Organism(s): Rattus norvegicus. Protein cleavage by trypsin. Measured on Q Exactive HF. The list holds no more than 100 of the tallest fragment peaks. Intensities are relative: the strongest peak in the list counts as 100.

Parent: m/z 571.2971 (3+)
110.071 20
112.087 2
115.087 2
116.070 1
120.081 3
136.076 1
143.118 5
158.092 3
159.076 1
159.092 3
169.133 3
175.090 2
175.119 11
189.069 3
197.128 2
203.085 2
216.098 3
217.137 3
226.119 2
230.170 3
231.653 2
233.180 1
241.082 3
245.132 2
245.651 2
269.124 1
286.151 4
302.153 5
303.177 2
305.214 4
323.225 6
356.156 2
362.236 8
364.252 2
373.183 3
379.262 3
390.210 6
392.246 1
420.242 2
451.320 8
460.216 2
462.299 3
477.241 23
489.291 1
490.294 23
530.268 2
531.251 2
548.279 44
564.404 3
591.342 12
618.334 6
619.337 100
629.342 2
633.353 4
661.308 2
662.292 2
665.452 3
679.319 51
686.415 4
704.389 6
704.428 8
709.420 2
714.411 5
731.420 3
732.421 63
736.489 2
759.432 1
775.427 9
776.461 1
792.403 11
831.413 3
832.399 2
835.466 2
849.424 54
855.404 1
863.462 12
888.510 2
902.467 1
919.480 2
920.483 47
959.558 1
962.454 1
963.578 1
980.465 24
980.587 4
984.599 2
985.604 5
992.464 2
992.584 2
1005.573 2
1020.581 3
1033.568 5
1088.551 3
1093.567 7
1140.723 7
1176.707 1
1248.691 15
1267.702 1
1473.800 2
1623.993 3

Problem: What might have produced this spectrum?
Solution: (tmtpro)-GQELMGLMASSQR - confident, 99%

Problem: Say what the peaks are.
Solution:
m/z 175.119: y1
m/z 303.177: y2
m/z 390.210: y3
m/z 477.241: y4
m/z 548.279: y5
m/z 679.319: y6
m/z 792.403: y7
m/z 849.424: y8
m/z 980.465: y9
m/z 362.236: b1
m/z 490.294: b2
m/z 619.337: b3
m/z 732.421: b4
m/z 863.462: b5
m/z 920.483: b6
m/z 1033.568: b7
m/z 158.092: y1-NH3
m/z 286.151: y2-NH3
m/z 373.183: y3-NH3
m/z 460.216: y4-NH3
m/z 530.268: y5-H2O
m/z 531.251: y5-NH3
m/z 661.308: y6-H2O
m/z 662.292: y6-NH3
m/z 831.413: y8-H2O
m/z 832.399: y8-NH3
m/z 962.454: y9-H2O
m/z 714.411: b4-H2O
m/z 902.467: b6-H2O
m/z 462.299: a2
m/z 591.342: a3
m/z 704.428: a4
m/z 835.466: a5
m/z 1005.573: a7
m/z 159.076: int. AS
m/z 175.090: int. MA-CO
m/z 189.069: int. MG
m/z 203.085: int. MA
m/z 216.098: int. SQ
m/z 217.137: int. LM-CO
m/z 245.132: int. LM
m/z 302.153: int. LMG
m/z 112.087: Imm-R-NH3
m/z 305.214: whole tag